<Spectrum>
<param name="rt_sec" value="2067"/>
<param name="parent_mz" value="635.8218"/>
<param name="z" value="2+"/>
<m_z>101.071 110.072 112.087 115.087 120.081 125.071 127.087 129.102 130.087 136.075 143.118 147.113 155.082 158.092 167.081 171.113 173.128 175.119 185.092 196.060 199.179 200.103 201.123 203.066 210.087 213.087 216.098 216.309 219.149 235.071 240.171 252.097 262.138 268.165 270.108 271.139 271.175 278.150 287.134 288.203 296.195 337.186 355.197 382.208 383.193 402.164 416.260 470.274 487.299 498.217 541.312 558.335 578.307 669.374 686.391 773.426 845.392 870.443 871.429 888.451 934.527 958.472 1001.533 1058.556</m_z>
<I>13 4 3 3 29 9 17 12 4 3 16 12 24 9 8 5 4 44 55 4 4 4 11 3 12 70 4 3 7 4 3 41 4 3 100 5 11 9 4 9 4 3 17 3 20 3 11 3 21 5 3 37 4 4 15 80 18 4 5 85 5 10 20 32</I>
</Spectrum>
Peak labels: 175.119 -> y(1), 288.203 -> y(2), 416.260 -> y(3), 487.299 -> y(4), 558.335 -> y(5), 686.391 -> y(6), 773.426 -> y(7), 888.451 -> y(8), 1001.533 -> y(9), 1058.556 -> y(10), 578.307 -> y(11) 2+, 213.087 -> b(2), 270.108 -> b(3), 383.193 -> b(4), 498.217 -> b(5), 158.092 -> y(1)-NH3, 271.175 -> y(2)-NH3, 470.274 -> y(4)-NH3, 541.312 -> y(5)-NH3, 669.374 -> y(6)-NH3, 870.443 -> y(8)-H2O, 871.429 -> y(8)-NH3, 252.097 -> b(3)-H2O, 185.092 -> a(2), 355.197 -> a(4), 127.087 -> internal-PG-CO, 143.118 -> internal-GL-CO, 155.082 -> internal-PG, 171.113 -> internal-GL, 200.103 -> internal-QA, 203.066 -> internal-DS, 216.098 -> internal-SQ, 268.165 -> internal-PGL, 271.139 -> internal-QAA, 287.134 -> internal-SQA, 101.071 -> Q immonium, 112.087 -> R-NH3 immonium
Peptide: DPGLDSQAAQLR, probability 99%
Elemental formula: C52H87N17O20
Monoisotopic mass: 1269.6313 Da
Error: -1.8 ppm
Matched intensity: 80%
Cleavages seen: 11 of 11
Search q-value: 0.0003
Protein: Envoplakin (EVPL, Q92817)
Taxon: Homo sapiens
Neutral mass: 1269.629 Da

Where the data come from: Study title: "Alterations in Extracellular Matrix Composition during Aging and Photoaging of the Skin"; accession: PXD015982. The sample was taken from Homo sapiens. Sample details: material: skin, inner arm (sun-protected). The peptides result from digestion with trypsin. For these measurements the instrument was LTQ Orbitrap Velos.